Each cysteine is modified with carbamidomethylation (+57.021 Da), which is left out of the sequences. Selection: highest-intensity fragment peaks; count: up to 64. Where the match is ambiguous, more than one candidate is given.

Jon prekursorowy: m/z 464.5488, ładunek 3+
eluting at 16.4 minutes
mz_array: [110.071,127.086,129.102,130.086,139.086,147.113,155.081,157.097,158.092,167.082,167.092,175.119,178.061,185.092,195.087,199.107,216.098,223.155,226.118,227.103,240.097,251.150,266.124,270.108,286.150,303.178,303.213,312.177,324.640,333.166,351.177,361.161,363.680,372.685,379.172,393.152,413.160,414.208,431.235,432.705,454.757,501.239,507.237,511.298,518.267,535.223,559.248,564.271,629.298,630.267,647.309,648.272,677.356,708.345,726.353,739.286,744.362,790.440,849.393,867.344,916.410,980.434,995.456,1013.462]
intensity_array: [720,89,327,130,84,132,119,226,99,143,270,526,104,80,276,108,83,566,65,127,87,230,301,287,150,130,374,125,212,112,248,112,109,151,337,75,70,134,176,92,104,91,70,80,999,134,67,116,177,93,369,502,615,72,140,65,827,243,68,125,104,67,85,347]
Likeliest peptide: (+42.01)-AAGHPGDPESQQR (0.99)
PTMs: acetylation on the N-terminus
Calculated monoisotopic mass: 1390.6226 Da
Precursor mass error: +1.4 ppm
Bonds covered: 9 of 12
Protein match: Talin-1 (TLN1, Q9Y490)
Residues: 1172-1184
Neutral mass: 1390.625 Da
Ion assignments:
- immonium H, 110.071
- int(PG-CO), 127.086
- int(PG), 155.081
- a2, 157.097
- y1-NH3, 158.092
- b2-H2O, 167.082
- int(GH-CO), 167.092
- y1, 175.119
- b2, 185.092
- int(GH), 195.087
- int(PE-CO), 199.107
- int(SQ), 216.098
- int(PE), 227.103
- int(AGH), 266.124
- int(PGD), 270.108
- y2-NH3, 286.150
- y2, 303.178
- b7++, 324.640
- a4, 351.177
- b4-H2O, 361.161
- y6-H2O++, 363.680
- y6++, 372.685
- b4, 379.172
- y3-NH3, 414.208
- y3, 431.235
- y4-NH3, 501.239
- y9++, 507.237
- y4, 518.267
- y5-H2O, 629.298
- b7-H2O, 630.267
- y5, 647.309
- b7, 648.272
- y6-H2O, 726.353
- y6, 744.362
- y8, 916.410
- y9-H2O, 995.456
- y9, 1013.462

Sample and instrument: The sample originates from Homo sapiens. Conditions of this sample: clinical group: histologically normal; time: adult; material: platelets; extract: SDS-PAGE gel protein fractionation; method: gel fractionation, LTQ Orbitrap Elite; fraction: 04. Protease: trypsin. Ion dissociation was performed by HCD.